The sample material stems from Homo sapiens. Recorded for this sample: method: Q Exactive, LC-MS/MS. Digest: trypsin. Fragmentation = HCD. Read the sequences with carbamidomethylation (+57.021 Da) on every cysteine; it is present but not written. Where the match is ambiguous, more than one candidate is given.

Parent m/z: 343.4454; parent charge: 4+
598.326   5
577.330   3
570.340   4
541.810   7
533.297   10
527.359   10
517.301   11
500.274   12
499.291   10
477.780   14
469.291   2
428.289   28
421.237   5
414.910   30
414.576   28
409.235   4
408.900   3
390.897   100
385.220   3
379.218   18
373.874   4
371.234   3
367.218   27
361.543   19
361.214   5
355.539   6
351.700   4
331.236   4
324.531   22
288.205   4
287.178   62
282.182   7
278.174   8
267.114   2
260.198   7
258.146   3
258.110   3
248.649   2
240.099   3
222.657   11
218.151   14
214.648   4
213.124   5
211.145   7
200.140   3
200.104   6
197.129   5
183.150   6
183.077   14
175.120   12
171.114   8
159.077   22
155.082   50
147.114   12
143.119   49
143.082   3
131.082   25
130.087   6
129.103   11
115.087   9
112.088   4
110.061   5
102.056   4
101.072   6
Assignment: EAAQLREERLR (firm, 99%)
Calculated mass: 1369.7426 Da; Cleavages seen: 9 of 10; Protein: Elongation factor 1-delta (EEF1D, P29692); Position in protein: 170-180; Protein's organism: Homo sapiens; Neutral mass: 1369.752 Da; Order not shown by the fragments: L5-R6
Peak assignments:
175.120,y1
288.205,y2
222.657,y3(2+)
287.178,y4(2+)
351.700,y5(2+)
324.531,y7(3+)
367.218,y8(3+)
390.897,y9(3+)
414.576,y10(3+)
278.174,y4-H2O(2+)
421.237,y6-NH3(2+)
477.780,y7-NH3(2+)
541.810,y8-NH3(2+)
577.330,y9-NH3(2+)
183.077,b2-H2O
102.056,a1
115.087,int AA-CO
143.082,int AA
200.104,int AQ
469.291,int AQLR
101.072,Q immonium
112.088,R-NH3 immonium
414.910,y10(3+) isotope